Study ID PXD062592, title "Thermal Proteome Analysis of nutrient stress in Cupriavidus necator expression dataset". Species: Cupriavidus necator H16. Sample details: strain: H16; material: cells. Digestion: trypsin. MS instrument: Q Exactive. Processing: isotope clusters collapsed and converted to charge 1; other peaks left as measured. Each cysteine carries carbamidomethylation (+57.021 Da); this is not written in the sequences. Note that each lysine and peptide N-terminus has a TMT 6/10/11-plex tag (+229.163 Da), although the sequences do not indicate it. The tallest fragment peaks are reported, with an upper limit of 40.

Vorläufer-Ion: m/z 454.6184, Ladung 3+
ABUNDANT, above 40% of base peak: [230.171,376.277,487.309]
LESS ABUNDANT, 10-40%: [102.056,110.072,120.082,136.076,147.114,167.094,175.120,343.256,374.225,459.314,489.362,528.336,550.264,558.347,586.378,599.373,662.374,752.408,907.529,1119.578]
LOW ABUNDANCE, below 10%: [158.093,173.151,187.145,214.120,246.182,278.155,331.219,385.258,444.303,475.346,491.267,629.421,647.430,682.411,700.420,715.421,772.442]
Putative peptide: GSLVQ(deam)GTIK
Confidence in the match: 0.99
Calculated monoisotopic mass: 1360.8332 Da
Mass error: +0.2 ppm
Intensity explained: 43%
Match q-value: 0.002
Protein: 30S ribosomal protein S1 (rpsA, Q0KDH6)
Location: 456-464
Species: Cupriavidus necator
Observed mass: 1360.833 Da
Residues the ladder does not order: G1-S2
Fragment matches:
y(1): 376.277
y(2): 489.362
y(4): 647.430
b(2): 374.225
b(3): 487.309
b(4): 586.378
b(5): 715.421
b(6): 772.442
y(4)-H2O: 629.421
a(3): 459.314
intact tag: 230.171